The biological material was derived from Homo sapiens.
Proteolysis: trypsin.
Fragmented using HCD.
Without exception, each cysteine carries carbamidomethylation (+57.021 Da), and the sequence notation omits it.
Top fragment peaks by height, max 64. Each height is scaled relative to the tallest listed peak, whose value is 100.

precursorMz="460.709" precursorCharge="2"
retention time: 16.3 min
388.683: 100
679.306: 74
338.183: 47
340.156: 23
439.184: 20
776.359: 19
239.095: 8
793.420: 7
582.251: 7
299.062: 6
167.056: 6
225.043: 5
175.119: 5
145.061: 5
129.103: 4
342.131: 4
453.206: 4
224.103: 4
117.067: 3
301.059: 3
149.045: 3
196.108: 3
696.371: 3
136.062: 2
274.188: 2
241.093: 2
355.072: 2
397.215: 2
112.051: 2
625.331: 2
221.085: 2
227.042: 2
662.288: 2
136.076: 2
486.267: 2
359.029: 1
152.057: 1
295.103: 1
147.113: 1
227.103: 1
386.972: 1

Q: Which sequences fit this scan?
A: {"GSPPEDYR": 0.99}

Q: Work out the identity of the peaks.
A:
  117.07 a2+
  136.08 imm. Y
  145.06 b2+
  175.12 y1+
  224.10 b3-H2O+
  227.10 internal PE
  338.18 y2+
  340.16 y5++
  342.13 internal PED
  388.68 y6++
  439.18 internal PPED
  453.21 y3+
  582.25 y4+
  679.31 y5+
  776.36 y6+

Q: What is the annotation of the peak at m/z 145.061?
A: m/z 145.061 is identified as b2+, representing the first 2 residues (GS), charge 1+.

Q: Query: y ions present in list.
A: y1, y2, y3, y4, y5 and y6.

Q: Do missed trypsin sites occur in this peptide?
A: No.

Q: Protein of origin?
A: RNA-binding protein 34 (RBM34, P42696), residues 27 to 34.